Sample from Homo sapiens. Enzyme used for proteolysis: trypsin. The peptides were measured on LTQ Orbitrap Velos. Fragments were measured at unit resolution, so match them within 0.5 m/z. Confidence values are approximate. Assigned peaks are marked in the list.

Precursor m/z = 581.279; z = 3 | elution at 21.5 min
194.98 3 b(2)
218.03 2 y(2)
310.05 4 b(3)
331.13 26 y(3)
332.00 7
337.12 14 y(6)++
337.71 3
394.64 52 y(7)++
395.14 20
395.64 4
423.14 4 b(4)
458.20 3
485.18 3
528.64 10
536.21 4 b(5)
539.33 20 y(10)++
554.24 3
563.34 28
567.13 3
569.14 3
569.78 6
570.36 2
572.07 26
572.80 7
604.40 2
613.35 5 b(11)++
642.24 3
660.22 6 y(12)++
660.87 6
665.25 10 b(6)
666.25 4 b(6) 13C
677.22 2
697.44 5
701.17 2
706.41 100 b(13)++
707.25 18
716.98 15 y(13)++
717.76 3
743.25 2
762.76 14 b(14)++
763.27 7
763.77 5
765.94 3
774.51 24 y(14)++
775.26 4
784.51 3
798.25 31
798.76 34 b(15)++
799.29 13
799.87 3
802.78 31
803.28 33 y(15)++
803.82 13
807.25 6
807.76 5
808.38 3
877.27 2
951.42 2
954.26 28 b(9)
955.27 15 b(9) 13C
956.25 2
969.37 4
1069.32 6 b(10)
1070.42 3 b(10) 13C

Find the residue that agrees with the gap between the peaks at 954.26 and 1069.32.
The spacing comes out at 115.06. That corresponds to aspartate (D), residue mass 115.03.

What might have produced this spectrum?
HGDLLECADDRADLAK, almost certain, 99%

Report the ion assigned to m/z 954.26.
The signal at m/z 954.26 is annotated b(9): the first 9 residues (HGDLLECAD), charge 1+.

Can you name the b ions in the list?
b2, b3, b4, b5, b6, b9, b10, b11, b13, b14 and b15.